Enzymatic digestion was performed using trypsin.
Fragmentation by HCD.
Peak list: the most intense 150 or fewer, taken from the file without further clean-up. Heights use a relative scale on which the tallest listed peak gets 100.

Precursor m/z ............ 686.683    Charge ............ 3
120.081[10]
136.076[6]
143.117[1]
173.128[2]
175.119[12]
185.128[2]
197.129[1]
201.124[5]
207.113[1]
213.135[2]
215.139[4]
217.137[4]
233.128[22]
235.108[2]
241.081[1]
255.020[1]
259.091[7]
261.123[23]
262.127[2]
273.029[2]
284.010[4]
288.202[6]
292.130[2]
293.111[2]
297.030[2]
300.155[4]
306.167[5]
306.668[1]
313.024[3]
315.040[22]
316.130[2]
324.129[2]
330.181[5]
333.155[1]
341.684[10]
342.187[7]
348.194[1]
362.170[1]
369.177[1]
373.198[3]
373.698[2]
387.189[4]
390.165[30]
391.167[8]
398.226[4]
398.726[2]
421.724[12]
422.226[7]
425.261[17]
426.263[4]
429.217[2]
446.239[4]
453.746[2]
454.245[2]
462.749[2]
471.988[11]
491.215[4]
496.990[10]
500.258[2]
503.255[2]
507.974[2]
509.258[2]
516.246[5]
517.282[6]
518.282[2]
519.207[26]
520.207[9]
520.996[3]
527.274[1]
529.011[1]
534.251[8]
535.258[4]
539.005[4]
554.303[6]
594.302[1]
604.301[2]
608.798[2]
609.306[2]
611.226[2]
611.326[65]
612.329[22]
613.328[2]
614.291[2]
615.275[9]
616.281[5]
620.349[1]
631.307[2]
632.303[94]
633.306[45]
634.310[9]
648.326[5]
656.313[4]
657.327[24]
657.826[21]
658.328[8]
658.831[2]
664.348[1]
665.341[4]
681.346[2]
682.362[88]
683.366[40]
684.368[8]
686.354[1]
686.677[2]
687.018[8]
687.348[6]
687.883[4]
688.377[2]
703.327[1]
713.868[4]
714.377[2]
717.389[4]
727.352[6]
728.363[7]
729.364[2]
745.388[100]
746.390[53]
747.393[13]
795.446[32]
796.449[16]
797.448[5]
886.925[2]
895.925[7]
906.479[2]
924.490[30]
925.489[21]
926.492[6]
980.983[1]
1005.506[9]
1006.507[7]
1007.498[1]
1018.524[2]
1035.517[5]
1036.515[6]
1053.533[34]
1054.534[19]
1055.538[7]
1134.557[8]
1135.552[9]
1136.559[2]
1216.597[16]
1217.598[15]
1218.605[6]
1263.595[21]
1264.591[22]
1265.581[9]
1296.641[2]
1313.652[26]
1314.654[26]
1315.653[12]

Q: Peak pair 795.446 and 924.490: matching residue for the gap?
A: The gap amounts to 129.044; the matching residue is glutamate (E) at residue mass 129.043.

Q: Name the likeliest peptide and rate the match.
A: (+42.01)-GFSLADIPYQEIAGEHLR - 99%

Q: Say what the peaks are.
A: 120.081 is imm. F, 136.076 is imm. Y, 175.119 is y1, 213.135 is y3^2, 288.202 is y2, 300.155 is LAD internal, 306.167 is y5^2, 306.668 is y5^2 13C, 316.130 is b3-18, 324.129 is GEH internal, 330.181 is FSL-18 internal, 341.684 is y6^2, 342.187 is y6^2 13C, 348.194 is FSL internal, 387.189 is SLAD internal, 398.226 is y7^2, 398.726 is y7^2 13C, 425.261 is y3, 426.263 is y3 13C, 429.217 is b4-18, 453.746 is y8-18^2, 454.245 is y8-18^2 13C, 462.749 is y8^2, 554.303 is y4, 594.302 is y5-17, 611.326 is y5, 612.329 is y5 13C, 613.328 is y5 13C2, 615.275 is b6-18, 616.281 is b6-18 13C, 631.307 is PYQEI internal, 648.326 is y11-17^2, 664.348 is y6-18, 665.341 is y6-17, 682.362 is y6, 683.366 is y6 13C, 684.368 is y6 13C2, 686.677 is precursor^3, 728.363 is b7-18, 729.364 is b7-18 13C, 795.446 is y7, 796.449 is y7 13C, 797.448 is y7 13C2, 906.479 is y16^2, 924.490 is y8, 925.489 is y8 13C, 926.492 is y8 13C2, 1035.517 is y9-17, 1036.515 is y9-17 13C, 1134.557 is b10, 1135.552 is b10 13C, 1136.559 is b10 13C2, 1263.595 is b11, 1264.591 is b11 13C

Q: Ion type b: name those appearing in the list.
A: b10 and b11.

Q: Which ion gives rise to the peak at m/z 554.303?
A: m/z: 554.303 | Ion: y4 | Description: the last 4 residues (EHLR), charge 1+